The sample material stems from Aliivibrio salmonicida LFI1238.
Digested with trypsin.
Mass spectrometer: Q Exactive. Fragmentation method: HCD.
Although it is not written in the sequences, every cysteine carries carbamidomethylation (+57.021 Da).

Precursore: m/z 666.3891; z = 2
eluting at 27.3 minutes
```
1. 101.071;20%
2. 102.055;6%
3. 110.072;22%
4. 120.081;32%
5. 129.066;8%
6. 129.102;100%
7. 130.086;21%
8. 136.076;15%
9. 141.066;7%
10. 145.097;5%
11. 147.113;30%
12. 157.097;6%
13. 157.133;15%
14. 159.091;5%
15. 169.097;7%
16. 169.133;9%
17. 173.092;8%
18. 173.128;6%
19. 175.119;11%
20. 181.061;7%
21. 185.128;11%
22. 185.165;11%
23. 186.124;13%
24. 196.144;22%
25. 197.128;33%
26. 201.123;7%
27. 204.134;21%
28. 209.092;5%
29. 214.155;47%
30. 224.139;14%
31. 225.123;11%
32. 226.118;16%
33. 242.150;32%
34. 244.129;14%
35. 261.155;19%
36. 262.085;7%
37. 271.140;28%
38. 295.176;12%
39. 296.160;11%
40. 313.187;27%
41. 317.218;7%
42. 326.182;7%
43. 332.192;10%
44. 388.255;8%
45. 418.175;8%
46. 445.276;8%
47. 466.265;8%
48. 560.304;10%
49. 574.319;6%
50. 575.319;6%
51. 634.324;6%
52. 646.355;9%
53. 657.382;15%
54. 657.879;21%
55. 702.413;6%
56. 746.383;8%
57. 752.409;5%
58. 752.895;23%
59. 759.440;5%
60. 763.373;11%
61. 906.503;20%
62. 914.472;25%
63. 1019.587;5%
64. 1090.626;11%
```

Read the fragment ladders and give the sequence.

Since the precursor at m/z 666.3891 has charge 2+, its neutral mass is 1330.764 Da.

Reading from the C-terminal end, the y series starts at water plus a proton (19.018):
y1 147.113: +128.095 = K
y2 261.155: +114.042 = N
y3 332.192: +71.037 = A
y4 445.276: +113.084 = L/I
y5 574.319: +129.043 = E
y6 702.413: +128.094 = K
y8 906.503: +204.090 = perhaps F + G (order unknown)
y9 1019.587: +113.084 = L/I
y10 1090.626: +71.039 = A
Remaining mass between the last y ion and MH+: 241.14 = perhaps L/I + Q (order unknown)

From the N-terminus, the b series, with one proton (1.007) as its origin:
b2 242.150: +241.143 = perhaps L/I + Q (order unknown)
b3 313.187: +71.037 = A

Sequence with mass gaps: [gap 241.143]AL[gap 204.090]KELANK. L is written for L/I.

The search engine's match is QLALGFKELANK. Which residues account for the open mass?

241.143 = QL (calculated 241.143)
204.090 = GF (calculated 204.090)
Total: 1330.761 Da calculated, 1330.764 Da from the precursor.

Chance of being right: 0.99
Matched peaks: a(1) at 101.071; imm. E at 102.055; imm. F at 120.081; y(1)-18 at 129.102; y(1)-17 at 130.086; y(1) at 147.113; int(LA-28) at 157.133; int(LA) at 185.128; a(2) at 214.155; b(2)-18 at 224.139; b(2)-17 at 225.123; b(2) at 242.150; y(2)-17 at 244.129; y(2) at 261.155; b(3)-18 at 295.176; b(3)-17 at 296.160; b(3) at 313.187; y(3) at 332.192; y(4) at 445.276; b(5)-17 at 466.265; y(5) at 574.319; precursor-18^2 at 657.382; precursor-17^2 at 657.879; y(6) at 702.413; y(8) at 906.503; y(9) at 1019.587; y(10) at 1090.626
Another precursor seems to contribute: VGNM[+15.9949]PAWGDALGK/2 at m/z 666.32, with b(2) at 157.097; y(2) at 204.134; b(3) at 271.140; y(3) at 317.218; y(4) at 388.255; b(4) at 418.175; y(6) at 560.304; y(7) at 746.383; y(9) at 914.472